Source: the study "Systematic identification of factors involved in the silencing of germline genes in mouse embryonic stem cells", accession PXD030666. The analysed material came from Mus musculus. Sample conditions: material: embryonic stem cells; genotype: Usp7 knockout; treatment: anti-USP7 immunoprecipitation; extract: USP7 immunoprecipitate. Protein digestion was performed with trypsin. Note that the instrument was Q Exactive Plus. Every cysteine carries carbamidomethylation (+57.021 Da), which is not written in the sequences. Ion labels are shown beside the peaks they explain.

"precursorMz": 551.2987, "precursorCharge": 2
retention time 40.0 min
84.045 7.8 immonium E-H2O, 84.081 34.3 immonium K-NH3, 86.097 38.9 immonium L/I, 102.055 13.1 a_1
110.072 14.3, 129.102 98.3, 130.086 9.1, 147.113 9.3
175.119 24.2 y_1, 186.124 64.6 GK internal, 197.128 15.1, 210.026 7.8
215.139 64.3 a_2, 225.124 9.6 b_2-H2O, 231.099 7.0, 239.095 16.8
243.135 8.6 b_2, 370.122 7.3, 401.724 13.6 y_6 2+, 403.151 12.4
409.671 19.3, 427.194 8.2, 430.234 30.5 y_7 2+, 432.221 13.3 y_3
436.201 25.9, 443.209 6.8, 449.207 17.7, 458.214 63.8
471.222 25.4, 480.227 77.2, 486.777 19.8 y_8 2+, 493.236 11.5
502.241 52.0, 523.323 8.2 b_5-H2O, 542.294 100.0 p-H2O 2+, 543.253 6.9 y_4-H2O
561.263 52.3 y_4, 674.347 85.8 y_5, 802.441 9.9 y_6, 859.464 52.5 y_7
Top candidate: ELGKLEQER, 0.99
Mods: none
Elemental formula: C46H80N14O17
Precursor mass error: +0.2 ppm
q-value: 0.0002
Source protein: Centriole and centriolar satellite protein OFD1 (Ofd1, Q80Z25)
Residues: 922-930
Protein's organism: Mus musculus
Measured neutral mass: 1100.583 Da
Order not shown by the fragments: Q7-E8